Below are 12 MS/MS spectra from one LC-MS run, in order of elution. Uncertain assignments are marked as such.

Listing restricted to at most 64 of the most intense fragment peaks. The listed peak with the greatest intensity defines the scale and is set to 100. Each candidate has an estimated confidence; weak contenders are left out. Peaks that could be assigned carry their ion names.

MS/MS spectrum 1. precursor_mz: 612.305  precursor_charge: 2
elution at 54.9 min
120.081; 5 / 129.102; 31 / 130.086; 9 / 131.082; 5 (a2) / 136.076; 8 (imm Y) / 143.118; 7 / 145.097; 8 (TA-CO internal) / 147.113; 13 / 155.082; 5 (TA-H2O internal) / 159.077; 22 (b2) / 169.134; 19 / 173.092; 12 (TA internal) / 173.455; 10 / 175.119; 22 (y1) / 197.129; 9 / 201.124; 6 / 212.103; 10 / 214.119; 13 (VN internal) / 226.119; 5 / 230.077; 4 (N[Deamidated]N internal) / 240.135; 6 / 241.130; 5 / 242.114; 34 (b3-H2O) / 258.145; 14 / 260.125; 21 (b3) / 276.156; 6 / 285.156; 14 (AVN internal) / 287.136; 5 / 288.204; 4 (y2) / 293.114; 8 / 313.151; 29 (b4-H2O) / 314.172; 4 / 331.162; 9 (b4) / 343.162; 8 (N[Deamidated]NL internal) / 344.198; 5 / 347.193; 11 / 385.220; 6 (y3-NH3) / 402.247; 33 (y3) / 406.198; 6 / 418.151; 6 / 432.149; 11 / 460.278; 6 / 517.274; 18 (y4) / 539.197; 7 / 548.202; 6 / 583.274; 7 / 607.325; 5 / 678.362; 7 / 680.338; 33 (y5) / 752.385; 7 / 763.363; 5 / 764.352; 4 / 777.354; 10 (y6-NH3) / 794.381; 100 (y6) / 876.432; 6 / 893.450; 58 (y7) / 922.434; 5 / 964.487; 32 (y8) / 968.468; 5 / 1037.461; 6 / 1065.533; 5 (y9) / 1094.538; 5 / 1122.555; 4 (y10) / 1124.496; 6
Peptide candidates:
- TGTAVNYN[Deamidated]NLR (0.98)
Chemical formula: C51H82N16O19
Share of listed intensity explained: 63%
Backbone bonds with an ion: 10 of 10
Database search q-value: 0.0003
Protein: Autotransporter beta-domain protein (HMPREF0397_1283, D5RDJ8)
Protein's organism: Fusobacterium nucleatum

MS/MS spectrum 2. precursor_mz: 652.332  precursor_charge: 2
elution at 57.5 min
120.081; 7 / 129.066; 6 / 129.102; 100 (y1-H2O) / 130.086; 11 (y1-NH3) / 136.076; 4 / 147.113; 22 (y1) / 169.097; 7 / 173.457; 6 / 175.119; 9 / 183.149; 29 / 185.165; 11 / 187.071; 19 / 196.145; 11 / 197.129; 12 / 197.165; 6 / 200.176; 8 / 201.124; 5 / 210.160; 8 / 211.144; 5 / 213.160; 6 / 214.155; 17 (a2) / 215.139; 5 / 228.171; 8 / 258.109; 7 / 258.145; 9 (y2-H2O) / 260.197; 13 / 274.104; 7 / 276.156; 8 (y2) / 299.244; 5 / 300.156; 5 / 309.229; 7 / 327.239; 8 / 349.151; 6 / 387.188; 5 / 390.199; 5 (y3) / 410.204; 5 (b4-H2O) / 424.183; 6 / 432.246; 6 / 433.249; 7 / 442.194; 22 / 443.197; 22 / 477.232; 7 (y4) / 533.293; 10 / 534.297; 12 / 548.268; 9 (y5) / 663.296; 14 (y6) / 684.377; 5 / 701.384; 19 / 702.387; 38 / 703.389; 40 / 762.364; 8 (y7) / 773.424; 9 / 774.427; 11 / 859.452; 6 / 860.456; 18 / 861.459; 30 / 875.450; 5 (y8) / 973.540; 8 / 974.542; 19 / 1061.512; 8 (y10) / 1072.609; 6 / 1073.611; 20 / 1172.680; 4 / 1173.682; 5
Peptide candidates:
- QIGELVDASNEK via the M+1 peak (0.99)
Chemical formula: C54H91N15O22
Share of listed intensity explained: 29%
Backbone bonds with an ion: 9 of 11
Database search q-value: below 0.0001
Protein: Anaerobic ribonucleoside-triphosphate reductase (nrdD, D5RA83)
Protein's organism: Fusobacterium nucleatum

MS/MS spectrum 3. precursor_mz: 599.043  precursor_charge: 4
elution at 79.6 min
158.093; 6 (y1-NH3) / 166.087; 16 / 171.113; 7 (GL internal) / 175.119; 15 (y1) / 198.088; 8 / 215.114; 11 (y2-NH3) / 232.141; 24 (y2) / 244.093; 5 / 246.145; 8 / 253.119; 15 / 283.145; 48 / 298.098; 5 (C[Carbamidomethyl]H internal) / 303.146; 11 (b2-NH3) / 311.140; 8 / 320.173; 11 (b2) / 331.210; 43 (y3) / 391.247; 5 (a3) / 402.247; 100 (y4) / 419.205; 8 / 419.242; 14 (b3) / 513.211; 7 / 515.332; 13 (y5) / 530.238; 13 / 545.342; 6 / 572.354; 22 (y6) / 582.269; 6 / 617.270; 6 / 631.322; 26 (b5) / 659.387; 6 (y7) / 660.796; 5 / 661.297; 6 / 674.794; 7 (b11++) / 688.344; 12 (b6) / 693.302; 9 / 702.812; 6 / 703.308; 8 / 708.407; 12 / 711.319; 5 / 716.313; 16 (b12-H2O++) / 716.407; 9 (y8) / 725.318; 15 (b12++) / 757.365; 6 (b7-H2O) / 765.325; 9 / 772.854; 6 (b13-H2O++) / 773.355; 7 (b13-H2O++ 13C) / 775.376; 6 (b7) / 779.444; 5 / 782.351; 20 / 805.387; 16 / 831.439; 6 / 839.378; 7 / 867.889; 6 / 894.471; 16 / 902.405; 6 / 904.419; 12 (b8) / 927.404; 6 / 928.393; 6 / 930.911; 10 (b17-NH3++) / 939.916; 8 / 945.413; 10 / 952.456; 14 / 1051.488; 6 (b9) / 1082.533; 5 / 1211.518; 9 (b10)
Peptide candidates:
- YRVPN[Deamidated]GSEFC[Carbamidomethyl]HTLNGSGLAVGR via the M+1 peak (0.90)
Chemical formula: C102H158N32O33S
Share of listed intensity explained: 56%
Backbone bonds with an ion: 18 of 21
Protein: Serine--tRNA ligase (serS, Q8RH11)
Protein's organism: Fusobacterium nucleatum

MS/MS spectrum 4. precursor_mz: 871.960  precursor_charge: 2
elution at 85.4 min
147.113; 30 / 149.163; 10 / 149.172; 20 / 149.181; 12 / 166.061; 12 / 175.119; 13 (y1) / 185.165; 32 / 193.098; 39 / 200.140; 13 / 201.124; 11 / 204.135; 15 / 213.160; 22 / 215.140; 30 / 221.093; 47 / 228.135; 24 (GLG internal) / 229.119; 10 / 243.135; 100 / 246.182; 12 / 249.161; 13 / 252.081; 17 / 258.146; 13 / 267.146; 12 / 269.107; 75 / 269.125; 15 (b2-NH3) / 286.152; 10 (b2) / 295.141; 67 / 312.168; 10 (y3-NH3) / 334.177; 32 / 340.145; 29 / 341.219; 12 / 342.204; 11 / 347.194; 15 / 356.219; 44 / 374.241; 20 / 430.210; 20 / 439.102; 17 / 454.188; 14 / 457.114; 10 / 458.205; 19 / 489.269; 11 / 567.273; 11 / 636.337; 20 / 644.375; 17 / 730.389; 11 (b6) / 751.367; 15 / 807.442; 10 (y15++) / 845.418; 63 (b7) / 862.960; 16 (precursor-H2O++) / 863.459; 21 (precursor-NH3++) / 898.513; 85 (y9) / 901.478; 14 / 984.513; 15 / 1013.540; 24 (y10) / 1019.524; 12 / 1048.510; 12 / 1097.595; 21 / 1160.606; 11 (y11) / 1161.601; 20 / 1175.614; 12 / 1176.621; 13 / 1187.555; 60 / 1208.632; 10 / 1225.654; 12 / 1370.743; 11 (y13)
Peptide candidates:
- ERSPLFN[Deamidated]GTIQGLGPR (0.90)
Chemical formula: C76H123N23O24
Share of listed intensity explained: 22%
Backbone bonds with an ion: 7 of 15
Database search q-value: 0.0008
Protein: tRNA uridine 5-carboxymethylaminomethyl modification enzyme MnmG 2 (mnmG2, Q8RI88)
Protein's organism: Fusobacterium nucleatum

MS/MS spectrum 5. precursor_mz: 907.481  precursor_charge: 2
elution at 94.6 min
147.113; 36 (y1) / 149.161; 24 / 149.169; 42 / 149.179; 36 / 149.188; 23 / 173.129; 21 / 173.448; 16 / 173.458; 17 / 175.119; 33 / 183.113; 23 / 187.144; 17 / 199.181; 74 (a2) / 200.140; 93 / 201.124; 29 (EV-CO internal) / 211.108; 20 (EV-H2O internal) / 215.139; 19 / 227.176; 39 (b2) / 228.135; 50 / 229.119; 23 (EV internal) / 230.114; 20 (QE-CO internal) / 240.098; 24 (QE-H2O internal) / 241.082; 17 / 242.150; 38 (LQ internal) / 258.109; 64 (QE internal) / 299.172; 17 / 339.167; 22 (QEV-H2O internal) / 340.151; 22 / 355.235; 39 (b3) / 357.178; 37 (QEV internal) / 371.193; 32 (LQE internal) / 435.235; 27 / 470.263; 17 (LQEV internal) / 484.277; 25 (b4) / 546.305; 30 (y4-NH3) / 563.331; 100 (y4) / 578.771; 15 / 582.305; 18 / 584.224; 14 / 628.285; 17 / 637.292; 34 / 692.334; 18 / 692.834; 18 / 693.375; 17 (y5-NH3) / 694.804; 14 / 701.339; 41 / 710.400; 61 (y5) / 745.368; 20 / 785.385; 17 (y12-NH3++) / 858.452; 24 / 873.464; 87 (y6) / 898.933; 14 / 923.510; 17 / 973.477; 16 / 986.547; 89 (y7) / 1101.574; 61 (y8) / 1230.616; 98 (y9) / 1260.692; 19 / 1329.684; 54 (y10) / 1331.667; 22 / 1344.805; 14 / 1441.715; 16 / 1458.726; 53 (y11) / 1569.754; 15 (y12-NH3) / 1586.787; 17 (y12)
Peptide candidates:
- ILQEVEDIYFPYRK via the M+1 peak (0.99)
Chemical formula: C86H129N19O24
Share of listed intensity explained: 59%
Backbone bonds with an ion: 10 of 13
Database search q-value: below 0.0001
Protein: Tex-like protein N-terminal domain protein (HMPREF0397_1448, D5RE13)
Protein's organism: Fusobacterium nucleatum

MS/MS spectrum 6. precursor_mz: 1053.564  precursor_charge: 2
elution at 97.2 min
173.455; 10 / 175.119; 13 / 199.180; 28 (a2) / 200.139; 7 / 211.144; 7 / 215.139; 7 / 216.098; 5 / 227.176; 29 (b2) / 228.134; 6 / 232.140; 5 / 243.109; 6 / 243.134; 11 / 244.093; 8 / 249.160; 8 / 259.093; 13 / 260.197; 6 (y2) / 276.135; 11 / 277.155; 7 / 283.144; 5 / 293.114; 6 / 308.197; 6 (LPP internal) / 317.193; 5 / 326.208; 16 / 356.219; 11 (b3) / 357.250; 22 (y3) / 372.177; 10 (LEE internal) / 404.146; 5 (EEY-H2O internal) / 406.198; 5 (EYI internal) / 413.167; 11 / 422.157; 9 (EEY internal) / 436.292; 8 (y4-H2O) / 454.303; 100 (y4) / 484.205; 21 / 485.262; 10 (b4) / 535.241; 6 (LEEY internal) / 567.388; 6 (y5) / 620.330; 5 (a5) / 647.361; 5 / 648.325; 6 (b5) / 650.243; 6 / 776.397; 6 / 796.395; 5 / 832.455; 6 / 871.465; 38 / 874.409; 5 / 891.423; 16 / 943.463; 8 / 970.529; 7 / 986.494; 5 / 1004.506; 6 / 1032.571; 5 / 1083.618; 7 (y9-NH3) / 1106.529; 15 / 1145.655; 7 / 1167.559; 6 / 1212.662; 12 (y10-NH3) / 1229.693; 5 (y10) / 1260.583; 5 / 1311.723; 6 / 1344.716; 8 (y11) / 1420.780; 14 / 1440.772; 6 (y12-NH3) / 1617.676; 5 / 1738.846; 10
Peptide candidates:
- LLEEYIDEYNQKLPPLK via the M+1 peak (0.99)
Chemical formula: C98H153N21O30
Share of listed intensity explained: 45%
Backbone bonds with an ion: 10 of 16
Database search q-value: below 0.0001
Protein: Corrinoid adenosyltransferase (HMPREF0397_0642, D5RBQ7)
Protein's organism: Fusobacterium nucleatum

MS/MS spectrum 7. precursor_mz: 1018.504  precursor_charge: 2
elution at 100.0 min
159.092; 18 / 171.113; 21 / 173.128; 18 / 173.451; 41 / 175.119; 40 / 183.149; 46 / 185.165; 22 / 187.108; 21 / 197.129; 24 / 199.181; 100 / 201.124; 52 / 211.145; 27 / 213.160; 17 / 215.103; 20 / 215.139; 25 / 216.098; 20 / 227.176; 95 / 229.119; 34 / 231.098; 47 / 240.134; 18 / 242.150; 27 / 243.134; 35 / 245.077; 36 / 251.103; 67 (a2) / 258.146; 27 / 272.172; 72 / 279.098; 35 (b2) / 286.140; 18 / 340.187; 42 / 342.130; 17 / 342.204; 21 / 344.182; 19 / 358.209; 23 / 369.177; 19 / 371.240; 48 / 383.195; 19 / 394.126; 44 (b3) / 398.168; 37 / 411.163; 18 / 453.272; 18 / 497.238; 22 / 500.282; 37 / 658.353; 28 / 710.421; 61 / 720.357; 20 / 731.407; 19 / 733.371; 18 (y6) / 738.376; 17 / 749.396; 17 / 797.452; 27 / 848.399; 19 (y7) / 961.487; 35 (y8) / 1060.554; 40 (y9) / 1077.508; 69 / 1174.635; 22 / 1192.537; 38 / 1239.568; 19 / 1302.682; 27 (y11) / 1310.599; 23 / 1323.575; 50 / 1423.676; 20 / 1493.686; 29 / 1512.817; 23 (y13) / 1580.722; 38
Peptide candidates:
- DYDEPIELVIDDEDVKK via the M+1 peak (0.85)
- none of these (0.15)
Chemical formula: C89H139N19O35
Share of listed intensity explained: 15%
Backbone bonds with an ion: 8 of 16
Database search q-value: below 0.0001
Protein: dTDP-glucose 4,6-dehydratase (rfbB, D5RFF1)
Protein's organism: Fusobacterium nucleatum

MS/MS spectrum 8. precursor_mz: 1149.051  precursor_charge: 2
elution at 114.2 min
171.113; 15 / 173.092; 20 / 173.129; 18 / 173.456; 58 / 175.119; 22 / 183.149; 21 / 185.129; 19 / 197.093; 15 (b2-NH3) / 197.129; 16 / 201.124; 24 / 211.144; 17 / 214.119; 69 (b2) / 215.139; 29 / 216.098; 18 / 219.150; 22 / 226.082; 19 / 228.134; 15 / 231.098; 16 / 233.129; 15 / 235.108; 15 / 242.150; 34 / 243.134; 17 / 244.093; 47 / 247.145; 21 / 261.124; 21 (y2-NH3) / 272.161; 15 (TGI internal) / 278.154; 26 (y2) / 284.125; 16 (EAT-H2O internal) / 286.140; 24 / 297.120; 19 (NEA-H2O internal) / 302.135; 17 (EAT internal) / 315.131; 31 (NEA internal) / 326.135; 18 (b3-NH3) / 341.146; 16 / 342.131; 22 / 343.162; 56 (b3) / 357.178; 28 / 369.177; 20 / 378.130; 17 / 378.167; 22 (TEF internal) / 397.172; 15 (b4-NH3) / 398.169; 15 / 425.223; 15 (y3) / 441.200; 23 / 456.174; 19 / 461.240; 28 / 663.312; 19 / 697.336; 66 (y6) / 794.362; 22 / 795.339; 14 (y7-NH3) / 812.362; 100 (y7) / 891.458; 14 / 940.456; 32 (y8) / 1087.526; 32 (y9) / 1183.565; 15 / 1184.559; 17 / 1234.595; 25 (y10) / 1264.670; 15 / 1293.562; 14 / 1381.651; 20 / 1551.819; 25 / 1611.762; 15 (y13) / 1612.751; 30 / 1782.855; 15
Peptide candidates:
- VNEATGITEFFFKN[Deamidated]GNTFMK via the M+1 peak (0.60)
- none of these (0.40)

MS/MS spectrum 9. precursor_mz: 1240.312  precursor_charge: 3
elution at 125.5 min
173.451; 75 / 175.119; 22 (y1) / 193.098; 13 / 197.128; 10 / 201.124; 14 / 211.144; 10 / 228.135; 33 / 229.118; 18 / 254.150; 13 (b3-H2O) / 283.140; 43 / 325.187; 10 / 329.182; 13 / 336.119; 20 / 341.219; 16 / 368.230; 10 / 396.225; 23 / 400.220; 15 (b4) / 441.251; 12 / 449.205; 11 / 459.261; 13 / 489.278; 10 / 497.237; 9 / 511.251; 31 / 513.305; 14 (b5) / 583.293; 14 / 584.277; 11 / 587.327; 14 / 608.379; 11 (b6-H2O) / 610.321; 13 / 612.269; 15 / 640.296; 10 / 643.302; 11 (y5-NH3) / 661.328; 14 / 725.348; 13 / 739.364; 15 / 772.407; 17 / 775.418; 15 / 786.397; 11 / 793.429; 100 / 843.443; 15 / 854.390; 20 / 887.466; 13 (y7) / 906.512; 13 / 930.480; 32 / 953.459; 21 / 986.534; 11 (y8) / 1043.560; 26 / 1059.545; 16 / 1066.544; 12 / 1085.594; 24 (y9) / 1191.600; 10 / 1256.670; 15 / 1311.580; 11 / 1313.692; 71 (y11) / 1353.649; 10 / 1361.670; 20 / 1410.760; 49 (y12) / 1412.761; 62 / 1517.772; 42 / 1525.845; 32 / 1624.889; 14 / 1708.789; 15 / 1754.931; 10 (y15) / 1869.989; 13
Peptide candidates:
- ATVQLLVDGVPANMLDTSHMNVPIDVVNINEIER via the M+2 peak (0.45)
- ATVQLLVDGVPAN[Deamidated]MLDTSHMNVPIDVVNINEIER via the M+1 peak (0.35)
- ATVQLLVDGVPANMLDTSHMN[Deamidated]VPIDVVNINEIER via the M+1 peak (0.05)
The 1 Da shift has two readings: isotope or deamidation.
Protein: TonB-dependent receptor (HMPREF0397_1399, D5RDW4)
Protein's organism: Fusobacterium nucleatum

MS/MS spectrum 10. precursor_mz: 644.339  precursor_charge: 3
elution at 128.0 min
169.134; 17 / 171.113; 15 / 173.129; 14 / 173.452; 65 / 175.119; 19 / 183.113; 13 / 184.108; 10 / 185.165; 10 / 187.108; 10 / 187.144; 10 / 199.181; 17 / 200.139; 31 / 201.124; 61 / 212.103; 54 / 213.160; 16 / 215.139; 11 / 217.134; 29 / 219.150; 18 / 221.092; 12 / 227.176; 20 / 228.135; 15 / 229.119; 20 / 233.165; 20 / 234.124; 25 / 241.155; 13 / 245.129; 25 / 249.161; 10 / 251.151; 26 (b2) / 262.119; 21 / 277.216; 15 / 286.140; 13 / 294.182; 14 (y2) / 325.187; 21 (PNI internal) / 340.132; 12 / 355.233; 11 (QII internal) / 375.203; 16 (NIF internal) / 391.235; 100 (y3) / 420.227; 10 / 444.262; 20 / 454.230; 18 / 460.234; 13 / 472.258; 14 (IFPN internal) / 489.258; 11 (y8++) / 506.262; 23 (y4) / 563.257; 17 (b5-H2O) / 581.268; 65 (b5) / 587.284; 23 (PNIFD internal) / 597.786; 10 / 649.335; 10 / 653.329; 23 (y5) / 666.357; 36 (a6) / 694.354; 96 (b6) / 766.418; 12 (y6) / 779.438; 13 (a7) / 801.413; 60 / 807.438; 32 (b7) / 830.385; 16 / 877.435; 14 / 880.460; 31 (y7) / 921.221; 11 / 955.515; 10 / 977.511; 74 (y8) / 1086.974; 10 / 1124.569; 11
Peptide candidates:
- LHN[Deamidated]SQIIFPNIFDPFK (0.80)
- LHNSQ[Deamidated]IIFPNIFDPFK (0.15)
The peaks do not settle the modification site.
Protein: Choline/ethanolamine kinase (HMPREF0397_0551, D5RBG6)
Protein's organism: Fusobacterium nucleatum

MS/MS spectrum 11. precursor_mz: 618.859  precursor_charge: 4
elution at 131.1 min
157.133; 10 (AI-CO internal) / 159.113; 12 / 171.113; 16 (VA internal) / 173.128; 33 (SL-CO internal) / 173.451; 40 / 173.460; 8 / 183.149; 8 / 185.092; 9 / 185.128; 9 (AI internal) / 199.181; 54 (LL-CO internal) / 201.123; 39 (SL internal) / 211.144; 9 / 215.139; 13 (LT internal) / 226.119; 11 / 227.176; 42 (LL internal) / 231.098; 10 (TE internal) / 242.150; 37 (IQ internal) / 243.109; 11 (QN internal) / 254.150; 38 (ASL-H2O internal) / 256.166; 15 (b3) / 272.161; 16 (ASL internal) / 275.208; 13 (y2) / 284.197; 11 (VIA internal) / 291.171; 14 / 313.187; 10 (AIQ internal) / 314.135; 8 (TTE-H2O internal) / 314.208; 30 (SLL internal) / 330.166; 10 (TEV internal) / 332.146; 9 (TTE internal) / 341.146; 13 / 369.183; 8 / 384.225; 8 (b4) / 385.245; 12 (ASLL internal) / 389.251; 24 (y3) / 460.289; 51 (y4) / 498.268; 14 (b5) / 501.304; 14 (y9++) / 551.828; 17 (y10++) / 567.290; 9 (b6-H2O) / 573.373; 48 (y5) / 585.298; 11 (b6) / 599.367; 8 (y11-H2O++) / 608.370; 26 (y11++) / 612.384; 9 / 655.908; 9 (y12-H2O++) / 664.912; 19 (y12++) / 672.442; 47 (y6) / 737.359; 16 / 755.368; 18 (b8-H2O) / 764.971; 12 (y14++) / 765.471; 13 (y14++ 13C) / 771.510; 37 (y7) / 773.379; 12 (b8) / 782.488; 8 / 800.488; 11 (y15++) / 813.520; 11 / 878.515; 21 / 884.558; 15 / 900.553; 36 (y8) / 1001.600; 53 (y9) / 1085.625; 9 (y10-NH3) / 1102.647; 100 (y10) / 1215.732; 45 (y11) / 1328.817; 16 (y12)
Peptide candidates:
- AAIQNSTSVASLLLTTEVVIANKK via the M+1 peak (0.99)
Chemical formula: C108H191N29O36
Share of listed intensity explained: 84%
Backbone bonds with an ion: 18 of 23
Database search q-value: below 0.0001
Protein: Chaperonin GroEL (groEL, Q8R5X7)
Protein's organism: Fusobacterium nucleatum

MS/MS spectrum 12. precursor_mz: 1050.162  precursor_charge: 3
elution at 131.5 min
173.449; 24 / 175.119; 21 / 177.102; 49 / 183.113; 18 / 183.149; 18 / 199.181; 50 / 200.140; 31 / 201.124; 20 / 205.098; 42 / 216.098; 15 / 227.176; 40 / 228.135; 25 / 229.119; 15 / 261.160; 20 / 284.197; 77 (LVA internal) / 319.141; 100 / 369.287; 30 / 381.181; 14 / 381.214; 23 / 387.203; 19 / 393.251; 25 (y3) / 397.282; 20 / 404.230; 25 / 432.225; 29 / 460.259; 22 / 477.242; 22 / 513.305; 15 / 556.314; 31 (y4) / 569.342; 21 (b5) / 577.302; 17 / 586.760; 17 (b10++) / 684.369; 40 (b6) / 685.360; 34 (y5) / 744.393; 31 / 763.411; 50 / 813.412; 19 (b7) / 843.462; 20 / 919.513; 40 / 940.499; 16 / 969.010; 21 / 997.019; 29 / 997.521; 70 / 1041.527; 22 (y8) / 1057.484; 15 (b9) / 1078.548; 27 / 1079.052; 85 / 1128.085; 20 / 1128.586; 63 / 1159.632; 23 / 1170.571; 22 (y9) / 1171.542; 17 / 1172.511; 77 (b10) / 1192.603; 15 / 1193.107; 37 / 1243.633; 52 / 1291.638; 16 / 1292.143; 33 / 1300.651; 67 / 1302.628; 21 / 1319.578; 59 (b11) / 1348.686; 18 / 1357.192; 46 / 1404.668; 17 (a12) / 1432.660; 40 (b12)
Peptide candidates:
- IREVAN[Deamidated]EEDDFLVANMMEDQIEYFVK (0.90)
Chemical formula: C138H210N32O48S2
Share of listed intensity explained: 25%
Backbone bonds with an ion: 12 of 25
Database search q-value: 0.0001
Protein: Ferritin-like protein (HMPREF0397_0956, D5RCM1)
Protein's organism: Fusobacterium nucleatum

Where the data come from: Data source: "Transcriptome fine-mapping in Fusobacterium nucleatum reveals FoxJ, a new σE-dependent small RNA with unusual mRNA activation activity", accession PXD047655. This one is from Fusobacterium nucleatum subsp. nucleatum ATCC 23726. Sample details: strain: ATCC 23726; material: cells; genome: NZ_CP028109.1. The protease here was trypsin. Fragment spectra were generated by HCD and measured on Orbitrap Fusion.